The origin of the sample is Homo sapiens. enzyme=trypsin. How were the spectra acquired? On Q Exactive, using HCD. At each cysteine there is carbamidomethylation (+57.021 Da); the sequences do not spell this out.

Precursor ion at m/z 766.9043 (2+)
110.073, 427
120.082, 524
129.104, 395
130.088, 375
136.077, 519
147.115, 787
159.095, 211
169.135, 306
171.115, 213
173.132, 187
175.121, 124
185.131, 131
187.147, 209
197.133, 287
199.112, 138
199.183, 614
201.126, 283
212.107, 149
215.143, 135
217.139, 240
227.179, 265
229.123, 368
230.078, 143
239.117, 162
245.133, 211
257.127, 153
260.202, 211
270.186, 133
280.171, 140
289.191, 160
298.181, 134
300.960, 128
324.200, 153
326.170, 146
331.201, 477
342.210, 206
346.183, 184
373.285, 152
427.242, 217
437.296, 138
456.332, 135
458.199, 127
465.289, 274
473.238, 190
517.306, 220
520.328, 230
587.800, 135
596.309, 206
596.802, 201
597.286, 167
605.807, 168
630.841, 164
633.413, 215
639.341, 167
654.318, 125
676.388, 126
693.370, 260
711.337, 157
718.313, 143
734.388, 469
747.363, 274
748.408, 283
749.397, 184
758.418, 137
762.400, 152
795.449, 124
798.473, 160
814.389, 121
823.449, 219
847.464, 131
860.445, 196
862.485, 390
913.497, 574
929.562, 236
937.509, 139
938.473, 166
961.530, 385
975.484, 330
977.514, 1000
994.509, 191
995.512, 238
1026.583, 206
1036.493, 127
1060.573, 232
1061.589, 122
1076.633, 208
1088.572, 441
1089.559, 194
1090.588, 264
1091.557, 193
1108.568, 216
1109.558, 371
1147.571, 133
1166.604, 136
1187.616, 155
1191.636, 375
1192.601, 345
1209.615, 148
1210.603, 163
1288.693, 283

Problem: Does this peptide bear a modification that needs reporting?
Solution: None.

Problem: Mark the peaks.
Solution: 120.082 is imm. F, 129.104 is y(1)-H2O, 130.088 is y(1)-NH3, 147.115 is y(1), 217.139 is a(2), 245.133 is b(2), 331.201 is y(3), 346.183 is b(3), 427.242 is b(4)-H2O, 693.370 is y(13)^2, 747.363 is y(7), 860.445 is y(8), 975.484 is y(9), 1088.572 is y(10), 1187.616 is y(11), 1288.693 is y(12)

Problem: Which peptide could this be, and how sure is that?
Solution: FPTVLDITAEDPSK (firm)